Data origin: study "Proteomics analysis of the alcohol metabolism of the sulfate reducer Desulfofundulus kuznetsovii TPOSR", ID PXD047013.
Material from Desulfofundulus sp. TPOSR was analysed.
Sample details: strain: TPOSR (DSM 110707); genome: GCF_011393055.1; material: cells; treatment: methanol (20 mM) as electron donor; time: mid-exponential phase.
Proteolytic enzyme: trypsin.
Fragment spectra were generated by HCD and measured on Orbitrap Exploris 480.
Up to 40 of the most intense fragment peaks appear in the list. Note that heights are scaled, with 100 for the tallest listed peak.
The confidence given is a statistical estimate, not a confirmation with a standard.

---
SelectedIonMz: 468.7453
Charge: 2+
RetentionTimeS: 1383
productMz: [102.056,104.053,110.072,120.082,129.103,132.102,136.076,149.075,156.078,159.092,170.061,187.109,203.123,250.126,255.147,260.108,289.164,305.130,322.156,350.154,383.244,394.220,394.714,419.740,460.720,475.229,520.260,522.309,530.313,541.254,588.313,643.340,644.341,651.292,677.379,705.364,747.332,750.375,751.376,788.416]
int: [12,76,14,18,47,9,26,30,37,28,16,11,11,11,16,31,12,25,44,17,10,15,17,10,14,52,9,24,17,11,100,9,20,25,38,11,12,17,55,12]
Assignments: 104.053 imm. M; 110.072 imm. H; 120.082 imm. F; 156.078 y1; 255.147 y2; 260.108 b2; 383.244 y3; 394.714 y6-NH3^2+; 522.309 int(FFKV); 530.313 y4; 677.379 y5; 788.416 y6-NH3
Match: MQFFKVH, 99%
Modified residues: none; Elemental formula: C45H65N11O9S; Bond coverage: 5 of 6; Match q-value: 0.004; From protein: Diaminopimelate epimerase (dapF, A0A1M6BQT5)